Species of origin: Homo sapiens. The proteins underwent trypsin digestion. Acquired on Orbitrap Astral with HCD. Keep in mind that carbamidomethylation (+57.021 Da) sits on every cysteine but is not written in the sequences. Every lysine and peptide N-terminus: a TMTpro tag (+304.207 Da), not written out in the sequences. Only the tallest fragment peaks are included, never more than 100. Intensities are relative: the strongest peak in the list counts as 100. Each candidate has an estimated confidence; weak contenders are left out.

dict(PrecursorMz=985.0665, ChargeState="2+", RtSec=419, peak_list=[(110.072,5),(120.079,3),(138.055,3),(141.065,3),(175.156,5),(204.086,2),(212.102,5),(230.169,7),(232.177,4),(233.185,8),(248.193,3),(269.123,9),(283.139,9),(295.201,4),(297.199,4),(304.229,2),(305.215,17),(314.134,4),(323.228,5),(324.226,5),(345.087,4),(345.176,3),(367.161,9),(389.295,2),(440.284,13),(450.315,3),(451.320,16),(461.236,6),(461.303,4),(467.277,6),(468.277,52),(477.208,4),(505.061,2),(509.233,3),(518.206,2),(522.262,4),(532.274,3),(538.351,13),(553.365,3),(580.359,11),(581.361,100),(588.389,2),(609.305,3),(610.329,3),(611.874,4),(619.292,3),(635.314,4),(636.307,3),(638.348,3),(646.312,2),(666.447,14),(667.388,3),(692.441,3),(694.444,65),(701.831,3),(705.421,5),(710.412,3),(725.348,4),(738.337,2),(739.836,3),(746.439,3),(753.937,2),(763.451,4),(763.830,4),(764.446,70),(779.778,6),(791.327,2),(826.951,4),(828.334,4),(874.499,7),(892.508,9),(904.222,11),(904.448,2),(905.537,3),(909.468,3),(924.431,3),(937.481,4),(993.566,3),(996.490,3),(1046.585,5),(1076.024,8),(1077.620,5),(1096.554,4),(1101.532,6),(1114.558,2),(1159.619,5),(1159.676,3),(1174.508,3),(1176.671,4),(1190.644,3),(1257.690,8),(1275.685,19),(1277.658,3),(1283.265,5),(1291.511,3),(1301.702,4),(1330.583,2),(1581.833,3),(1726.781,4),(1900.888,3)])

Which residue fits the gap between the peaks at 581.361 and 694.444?
The peaks are 113.083 apart, matching leucine or isoleucine (L/I) with residue mass 113.084.

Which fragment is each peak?
y1 at 451.320, y2 at 538.351, y3 at 667.388, y4 at 764.446, y5 at 892.508, y9 at 1275.685, y9^2 at 638.348, b1 at 468.277, b2 at 581.361, b3 at 694.444, b5 at 905.537, b7 at 1077.620, y4-H2O at 746.439, y5-H2O at 874.499, y7-H2O at 1046.585, a1 at 440.284, a2 at 553.365, a3 at 666.447, internal-PN at 212.102, internal-PNA at 283.139, internal-PES at 314.134, internal-LIP at 324.226, tag ion at 305.215

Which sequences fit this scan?
YLIPNATQPESK
How sure: secure
Next best: none

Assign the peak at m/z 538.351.
m/z 538.351 is labelled y2, which refers to the last 2 residues (SK), charge 1+.

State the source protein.
14-3-3 protein beta/alpha (YWHAB, P31946), residues 106 to 117.

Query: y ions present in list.
y1, y2, y3, y4, y5 and y9.